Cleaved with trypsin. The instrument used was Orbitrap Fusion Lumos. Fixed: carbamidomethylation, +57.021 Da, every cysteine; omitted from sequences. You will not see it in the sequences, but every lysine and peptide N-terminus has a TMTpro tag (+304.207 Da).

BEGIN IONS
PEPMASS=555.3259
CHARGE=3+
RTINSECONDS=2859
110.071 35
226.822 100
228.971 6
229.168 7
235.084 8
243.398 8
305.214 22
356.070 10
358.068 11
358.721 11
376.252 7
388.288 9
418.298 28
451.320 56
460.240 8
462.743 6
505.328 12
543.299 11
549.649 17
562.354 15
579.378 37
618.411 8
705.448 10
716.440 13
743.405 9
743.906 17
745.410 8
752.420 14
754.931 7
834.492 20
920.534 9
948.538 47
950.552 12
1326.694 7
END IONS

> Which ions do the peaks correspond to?
110.071 -> imm H | 305.214 -> cleaved tag | 358.721 -> y3(2+) | 418.298 -> b1 | 451.320 -> y1 | 505.328 -> b2 | 543.299 -> b7(2+) | 549.649 -> p-NH3(3+) | 562.354 -> y2-NH3 | 579.378 -> y2 | 618.411 -> b3 | 705.448 -> b4 | 716.440 -> y3 | 834.492 -> b5 | 920.534 -> a6 | 948.538 -> b6

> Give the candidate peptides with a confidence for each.
LSLSENHQK, probability 99%